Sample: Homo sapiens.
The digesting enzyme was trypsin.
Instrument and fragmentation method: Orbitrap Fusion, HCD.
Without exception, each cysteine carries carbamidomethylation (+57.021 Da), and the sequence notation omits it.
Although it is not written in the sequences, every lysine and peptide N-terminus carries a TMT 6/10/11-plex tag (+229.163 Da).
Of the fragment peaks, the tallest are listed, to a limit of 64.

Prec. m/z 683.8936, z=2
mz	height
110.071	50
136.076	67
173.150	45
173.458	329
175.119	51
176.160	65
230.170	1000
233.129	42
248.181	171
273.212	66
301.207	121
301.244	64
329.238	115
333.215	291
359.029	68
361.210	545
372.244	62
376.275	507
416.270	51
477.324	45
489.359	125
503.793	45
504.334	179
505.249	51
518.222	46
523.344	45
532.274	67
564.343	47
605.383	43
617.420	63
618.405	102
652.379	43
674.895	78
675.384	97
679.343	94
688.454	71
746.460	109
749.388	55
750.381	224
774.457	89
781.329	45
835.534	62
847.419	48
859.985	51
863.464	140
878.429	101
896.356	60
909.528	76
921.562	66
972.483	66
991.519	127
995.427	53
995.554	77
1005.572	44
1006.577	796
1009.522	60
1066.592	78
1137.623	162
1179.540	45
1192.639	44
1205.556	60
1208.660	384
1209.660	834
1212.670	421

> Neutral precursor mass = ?
1365.773 Da, which is the difference m/z − 1.00728 multiplied by 2.

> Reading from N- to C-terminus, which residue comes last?
Lysine, written K.

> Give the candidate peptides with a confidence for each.
1) MPYQEIK (confidence 0.99)

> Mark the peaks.
136.08: imm(Y), 230.17: cleaved tag, 333.22: a1, 361.21: b1, 376.28: y1, 489.36: y2, 503.79: y6++, 518.22: int PYQE, 618.41: y3, 674.90: precursor-H2O++, 675.38: precursor-NH3++, 746.46: y4, 749.39: b4, 878.43: b5, 909.53: y5, 991.52: b6, 1006.58: y6